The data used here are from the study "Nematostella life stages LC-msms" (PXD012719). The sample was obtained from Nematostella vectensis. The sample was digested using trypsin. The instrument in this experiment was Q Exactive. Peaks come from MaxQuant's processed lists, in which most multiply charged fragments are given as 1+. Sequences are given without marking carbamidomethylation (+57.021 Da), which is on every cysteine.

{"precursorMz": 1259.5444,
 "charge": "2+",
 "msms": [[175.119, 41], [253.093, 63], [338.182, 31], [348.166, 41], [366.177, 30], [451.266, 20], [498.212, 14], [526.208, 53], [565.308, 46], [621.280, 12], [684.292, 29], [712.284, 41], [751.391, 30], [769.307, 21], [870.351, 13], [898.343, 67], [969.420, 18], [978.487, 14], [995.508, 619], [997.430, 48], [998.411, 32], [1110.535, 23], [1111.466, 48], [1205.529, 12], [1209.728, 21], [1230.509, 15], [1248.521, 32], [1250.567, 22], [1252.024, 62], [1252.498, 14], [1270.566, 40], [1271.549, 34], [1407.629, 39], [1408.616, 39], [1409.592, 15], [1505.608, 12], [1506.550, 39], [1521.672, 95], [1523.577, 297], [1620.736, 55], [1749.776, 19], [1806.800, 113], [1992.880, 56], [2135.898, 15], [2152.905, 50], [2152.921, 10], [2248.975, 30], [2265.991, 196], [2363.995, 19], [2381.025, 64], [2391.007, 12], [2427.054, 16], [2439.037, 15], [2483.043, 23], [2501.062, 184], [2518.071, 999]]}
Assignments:
2518.071 precursor
995.508 y7
1523.577 b12
2265.991 y17
1806.800 y14
1521.672 y11
898.343 b7
2381.025 y18
253.093 b2
1992.880 y15
1620.736 y12
526.208 b4
2152.905 y16
1111.466 b9
565.308 y4
175.119 y1
712.284 b5
348.166 b3-H2O
1270.566 y9
1506.550 b12-NH3
1407.629 y10
1248.521 b10
338.182 y2
2248.975 y17-NH3
751.391 y5
366.177 b3
684.292 a5
1110.535 y8
769.307 b6
451.266 y3
1749.776 y13
2363.995 y18-NH3
2135.898 y16-NH3
1230.509 b10-H2O
978.487 y7-NH3
498.212 a4
870.351 a7
Match: HDLCWGEVNHCDPFWNLYR
Estimated probability: 0.99
Chemical formula: C113H152N32O31S2
Monoisotopic mass: 2517.0743 Da
Error: -0.0 ppm
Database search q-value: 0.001
Species: Nematostella vectensis
Measured neutral mass: 2517.074 Da
Residues whose order the peaks leave open: P13-F14